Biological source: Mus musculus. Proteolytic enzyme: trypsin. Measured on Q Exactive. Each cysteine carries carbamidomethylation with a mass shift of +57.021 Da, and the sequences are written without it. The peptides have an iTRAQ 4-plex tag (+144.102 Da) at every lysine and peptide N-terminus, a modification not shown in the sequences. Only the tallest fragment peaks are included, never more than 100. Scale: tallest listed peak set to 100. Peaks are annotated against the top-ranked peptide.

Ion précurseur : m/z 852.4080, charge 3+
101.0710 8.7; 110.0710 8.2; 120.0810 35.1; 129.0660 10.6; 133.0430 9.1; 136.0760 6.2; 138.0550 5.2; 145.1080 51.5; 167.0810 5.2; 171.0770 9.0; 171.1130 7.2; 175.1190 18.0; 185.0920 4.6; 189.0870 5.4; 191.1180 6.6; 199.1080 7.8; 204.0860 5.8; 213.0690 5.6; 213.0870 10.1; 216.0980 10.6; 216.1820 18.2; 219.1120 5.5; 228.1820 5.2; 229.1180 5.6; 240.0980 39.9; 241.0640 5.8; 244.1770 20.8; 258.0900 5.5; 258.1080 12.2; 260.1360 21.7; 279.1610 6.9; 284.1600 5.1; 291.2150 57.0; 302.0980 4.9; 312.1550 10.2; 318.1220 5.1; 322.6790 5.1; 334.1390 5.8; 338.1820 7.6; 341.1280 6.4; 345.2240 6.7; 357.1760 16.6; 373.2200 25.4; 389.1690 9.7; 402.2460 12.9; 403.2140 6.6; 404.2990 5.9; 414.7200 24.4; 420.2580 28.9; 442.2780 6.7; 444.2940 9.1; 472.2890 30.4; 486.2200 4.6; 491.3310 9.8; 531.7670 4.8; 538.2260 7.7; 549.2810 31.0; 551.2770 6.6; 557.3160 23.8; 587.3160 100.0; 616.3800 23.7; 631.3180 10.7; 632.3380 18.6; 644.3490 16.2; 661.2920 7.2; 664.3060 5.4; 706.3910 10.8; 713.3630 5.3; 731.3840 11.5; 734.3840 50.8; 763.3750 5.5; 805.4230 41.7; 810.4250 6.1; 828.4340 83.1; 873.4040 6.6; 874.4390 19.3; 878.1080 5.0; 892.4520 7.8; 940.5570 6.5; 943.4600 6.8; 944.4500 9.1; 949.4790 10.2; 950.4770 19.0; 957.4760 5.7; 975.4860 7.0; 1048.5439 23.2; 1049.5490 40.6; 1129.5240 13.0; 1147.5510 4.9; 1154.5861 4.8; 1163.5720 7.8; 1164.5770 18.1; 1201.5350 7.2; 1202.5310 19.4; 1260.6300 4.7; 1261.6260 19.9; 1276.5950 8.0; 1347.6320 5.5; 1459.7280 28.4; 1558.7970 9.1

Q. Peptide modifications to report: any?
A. No, none.

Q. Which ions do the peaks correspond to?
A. y1 at 291.2150; y2 at 420.2580; y3 at 557.3160; y3^2 at 279.1610; y4 at 644.3490; y4^2 at 322.6790; y5 at 731.3840; y6 at 828.4340; y6^2 at 414.7200; y7 at 943.4600; y9 at 1129.5240; y10 at 1276.5950; y11 at 1347.6320; b1 at 260.1360; b2 at 373.2200; b3 at 472.2890; b4 at 587.3160; b5 at 734.3840; b6 at 805.4230; b7 at 892.4520; y2-H2O at 402.2460; y6-H2O at 810.4250; b7-H2O at 874.4390; b8-H2O at 975.4860; b11-H2O at 1261.6260; a2 at 345.2240; a3 at 444.2940; a5 at 706.3910; int(PS-H2O) at 167.0810; int(ST-H2O) at 171.0770; int(PS) at 185.0920; int(ST) at 189.0870; int(FA-CO) at 191.1180; int(DP) at 213.0870; int(SQ) at 216.0980; int(FA) at 219.1120; int(GED) at 302.0980; int(DFA) at 334.1390; int(PSSHE) at 538.2260; imm(Q) at 101.0710; imm(H) at 110.0710; imm(F) at 120.0810; whole tag at 145.1080

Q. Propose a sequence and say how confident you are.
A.
1. DLVDFASTSQAFGEDPSSHEK | 0.99

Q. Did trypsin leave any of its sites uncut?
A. Missed sites: 0.

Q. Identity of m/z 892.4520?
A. mz=892.4520; ion=b7; description=the first 7 residues (DLVDFAS), charge 1+

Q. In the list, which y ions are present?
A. y1, y2, y3, y4, y5, y6, y7, y9, y10 and y11.

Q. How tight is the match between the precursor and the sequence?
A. The theoretical m/z is 852.4095, which gives an error of -1.8 ppm.